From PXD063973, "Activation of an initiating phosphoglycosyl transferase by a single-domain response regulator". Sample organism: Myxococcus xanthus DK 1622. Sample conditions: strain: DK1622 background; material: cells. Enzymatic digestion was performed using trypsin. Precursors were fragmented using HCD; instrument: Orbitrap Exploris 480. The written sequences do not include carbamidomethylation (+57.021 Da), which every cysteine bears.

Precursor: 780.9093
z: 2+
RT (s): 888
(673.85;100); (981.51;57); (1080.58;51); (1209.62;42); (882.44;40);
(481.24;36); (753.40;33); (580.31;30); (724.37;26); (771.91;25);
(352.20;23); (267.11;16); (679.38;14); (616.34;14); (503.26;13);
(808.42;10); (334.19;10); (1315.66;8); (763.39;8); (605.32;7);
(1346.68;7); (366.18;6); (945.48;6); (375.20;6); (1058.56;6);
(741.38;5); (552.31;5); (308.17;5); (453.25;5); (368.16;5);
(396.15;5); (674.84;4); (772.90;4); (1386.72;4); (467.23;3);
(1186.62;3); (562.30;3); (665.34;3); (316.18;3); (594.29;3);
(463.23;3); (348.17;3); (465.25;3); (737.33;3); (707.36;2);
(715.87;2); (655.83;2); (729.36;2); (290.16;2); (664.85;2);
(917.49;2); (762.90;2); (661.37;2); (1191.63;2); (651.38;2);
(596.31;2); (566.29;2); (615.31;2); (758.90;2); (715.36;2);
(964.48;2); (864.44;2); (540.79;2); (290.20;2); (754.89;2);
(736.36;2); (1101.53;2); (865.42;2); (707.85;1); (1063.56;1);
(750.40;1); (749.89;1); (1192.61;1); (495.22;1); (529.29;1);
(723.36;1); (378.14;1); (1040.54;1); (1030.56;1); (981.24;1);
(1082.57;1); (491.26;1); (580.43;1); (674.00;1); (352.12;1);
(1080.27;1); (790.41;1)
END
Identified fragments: 267.11: int HE | 334.19: b3-H2O | 348.17: int HEV-H2O | 352.20: b3 | 366.18: int HEV | 368.16: int THE | 375.20: y3 | 453.25: a4 | 463.23: b4-H2O | 465.25: int HEVV | 467.23: int THEV | 481.24: b4 | 491.26: y8++ | 503.26: y4 | 540.79: y9++ | 552.31: a5 | 562.30: b5-H2O | 580.31: b5 | 596.31: y10-H2O++ | 605.32: y10++ | 616.34: y5 | 661.37: b6-H2O | 665.34: y11-NH3++ | 673.85: y11++ | 679.38: b6 | 715.36: y12-H2O++ | 715.87: y12-H2O++ isotope | 724.37: y12++ | 753.40: y6 | 771.91: p-H2O++ | 790.41: b7-H2O | 808.42: b7 | 864.44: y7-H2O | 865.42: y7-NH3 | 882.44: y7 | 917.49: a8 | 945.48: b8 | 964.48: y8-NH3 | 981.51: y8 | 1030.56: a9 | 1058.56: b9 | 1063.56: y9-NH3 | 1080.58: y9 | 1186.62: b10 | 1209.62: y10 | 1315.66: b11 | 1346.68: y11
Peptide call: LTHEVVEHLQEAR (firm)
Modifications: none; Elemental formula: C67H109N21O22; Error: -1.0 ppm; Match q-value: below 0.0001; Protein's organism: Myxococcus xanthus; Measured neutral mass: 1559.804 Da